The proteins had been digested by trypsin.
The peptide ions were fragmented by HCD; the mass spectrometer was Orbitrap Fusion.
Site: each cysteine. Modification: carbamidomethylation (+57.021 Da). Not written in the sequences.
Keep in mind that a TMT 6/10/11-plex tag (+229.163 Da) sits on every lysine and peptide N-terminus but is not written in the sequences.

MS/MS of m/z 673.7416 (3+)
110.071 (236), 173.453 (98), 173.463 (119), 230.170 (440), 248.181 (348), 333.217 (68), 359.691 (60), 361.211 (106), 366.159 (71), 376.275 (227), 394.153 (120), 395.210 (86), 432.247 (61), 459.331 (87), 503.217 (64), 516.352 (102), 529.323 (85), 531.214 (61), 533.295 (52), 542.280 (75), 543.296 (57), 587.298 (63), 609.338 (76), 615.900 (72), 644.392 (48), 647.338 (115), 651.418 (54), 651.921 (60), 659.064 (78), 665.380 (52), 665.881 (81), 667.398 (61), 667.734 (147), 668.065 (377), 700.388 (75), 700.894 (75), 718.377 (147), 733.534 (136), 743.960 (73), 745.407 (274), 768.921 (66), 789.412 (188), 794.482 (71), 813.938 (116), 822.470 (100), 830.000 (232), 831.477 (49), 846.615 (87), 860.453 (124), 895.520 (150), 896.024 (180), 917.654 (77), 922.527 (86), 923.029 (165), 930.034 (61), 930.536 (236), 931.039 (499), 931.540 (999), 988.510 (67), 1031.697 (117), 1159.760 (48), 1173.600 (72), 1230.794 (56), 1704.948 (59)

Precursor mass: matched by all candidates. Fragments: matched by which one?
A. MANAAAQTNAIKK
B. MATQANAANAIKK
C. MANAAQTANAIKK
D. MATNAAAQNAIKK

(D)
For the b and y ions, the match counts are 14 for A, 16 for B, 14 for C and 23 for D.

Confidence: secure
Fragment matches:
230.17,whole tag
333.22,a1
361.21,b1
376.28,y1
432.25,b2
459.33,y4++
516.35,y5++
533.30,b3
615.90,y7++
647.34,b4
651.42,y8++
651.92,y8++ 13C
667.73,p-H2O+++
668.07,p-NH3+++
718.38,b5
733.53,y2
743.96,y10++
789.41,b6
794.48,y11++
822.47,b12++
830.00,y12++
846.62,y3
860.45,b7
917.65,y4
988.51,b8
1031.70,y5
1159.76,y6
1230.79,y7